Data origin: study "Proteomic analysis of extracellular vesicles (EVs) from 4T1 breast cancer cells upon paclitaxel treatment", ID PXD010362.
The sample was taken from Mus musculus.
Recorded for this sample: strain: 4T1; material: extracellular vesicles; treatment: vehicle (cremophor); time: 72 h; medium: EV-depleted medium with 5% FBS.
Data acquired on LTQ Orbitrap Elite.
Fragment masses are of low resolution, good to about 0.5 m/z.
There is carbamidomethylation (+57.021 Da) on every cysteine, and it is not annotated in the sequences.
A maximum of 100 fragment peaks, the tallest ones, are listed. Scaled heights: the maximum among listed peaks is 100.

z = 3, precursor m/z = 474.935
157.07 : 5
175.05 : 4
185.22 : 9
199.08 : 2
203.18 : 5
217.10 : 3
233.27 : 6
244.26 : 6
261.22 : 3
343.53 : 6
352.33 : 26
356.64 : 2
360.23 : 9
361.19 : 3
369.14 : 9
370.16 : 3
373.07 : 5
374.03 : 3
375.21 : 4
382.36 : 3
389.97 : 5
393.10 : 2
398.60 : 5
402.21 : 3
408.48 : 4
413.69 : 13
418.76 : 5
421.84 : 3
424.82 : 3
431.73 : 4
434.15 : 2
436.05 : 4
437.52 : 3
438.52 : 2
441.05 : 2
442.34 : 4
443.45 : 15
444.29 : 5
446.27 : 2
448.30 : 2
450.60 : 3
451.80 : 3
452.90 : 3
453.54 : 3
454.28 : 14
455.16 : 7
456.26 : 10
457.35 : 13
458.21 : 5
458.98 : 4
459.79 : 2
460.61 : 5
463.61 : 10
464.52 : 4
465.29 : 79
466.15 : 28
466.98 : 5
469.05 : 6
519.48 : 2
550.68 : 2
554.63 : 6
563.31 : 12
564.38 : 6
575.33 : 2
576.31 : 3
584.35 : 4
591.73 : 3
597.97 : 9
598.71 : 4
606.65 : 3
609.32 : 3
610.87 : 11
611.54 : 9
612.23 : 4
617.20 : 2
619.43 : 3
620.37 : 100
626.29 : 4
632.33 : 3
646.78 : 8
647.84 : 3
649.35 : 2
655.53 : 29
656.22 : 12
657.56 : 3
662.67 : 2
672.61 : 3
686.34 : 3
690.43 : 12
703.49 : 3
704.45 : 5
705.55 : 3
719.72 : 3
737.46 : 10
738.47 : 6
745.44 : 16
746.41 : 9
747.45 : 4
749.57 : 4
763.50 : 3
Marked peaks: y2 +PK at 244.26, y9++ at 563.31, y10+++ +I at 413.69, y11++ +A at 655.53, b2 +IA at 185.22, b7 at 763.50, y10-H2O++ at 610.87, b7-H2O at 745.44, b7-H2O isotope at 746.41
Interpretation: IAIVNHDKCKPK
Probability: 95%
Other candidates: nothing close
PTMs: only the fixed ones | Calculated monoisotopic mass: 1421.7813 Da | Share of listed intensity explained: 14% | Protein's organism: Mus musculus | Precursor neutral mass: 1421.783 Da | Order not fixed by the main ion series: V4-D7, K8-K10, P11-K12